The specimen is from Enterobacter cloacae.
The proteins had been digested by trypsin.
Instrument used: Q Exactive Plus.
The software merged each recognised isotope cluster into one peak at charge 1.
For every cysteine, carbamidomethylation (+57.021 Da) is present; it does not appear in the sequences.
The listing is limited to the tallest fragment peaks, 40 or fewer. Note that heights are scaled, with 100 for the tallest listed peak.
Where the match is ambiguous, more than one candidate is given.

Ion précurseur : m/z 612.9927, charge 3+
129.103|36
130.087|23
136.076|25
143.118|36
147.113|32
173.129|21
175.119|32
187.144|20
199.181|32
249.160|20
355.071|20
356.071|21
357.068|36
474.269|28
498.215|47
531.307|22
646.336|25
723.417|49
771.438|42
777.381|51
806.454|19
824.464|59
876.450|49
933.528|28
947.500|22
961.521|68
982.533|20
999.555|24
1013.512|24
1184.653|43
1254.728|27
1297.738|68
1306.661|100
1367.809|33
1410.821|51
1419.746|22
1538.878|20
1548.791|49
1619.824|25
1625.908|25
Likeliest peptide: RNLPIETHVMDLEAAK 0.99
Molecular formula: C79H133N23O25S; Intensity explained: 47%; Bond coverage: 10 of 15; From protein: Alanine--tRNA ligase (alaS, A0A7H8UDQ4); Position in protein: 622-637; Neutral mass: 1835.956 Da; Order not shown by the fragments: R1-E6
Identified fragments: 147.11 -> y1; 646.34 -> y6; 777.38 -> y7; 876.45 -> y8; 1013.51 -> y9; 723.42 -> b6; 824.46 -> b7; 961.52 -> b8; 1306.66 -> b11; 1419.75 -> b12; 1548.79 -> b13; 1619.82 -> b14; 129.10 -> y1-H2O; 130.09 -> y1-NH3; 806.45 -> b7-H2O; 933.53 -> a8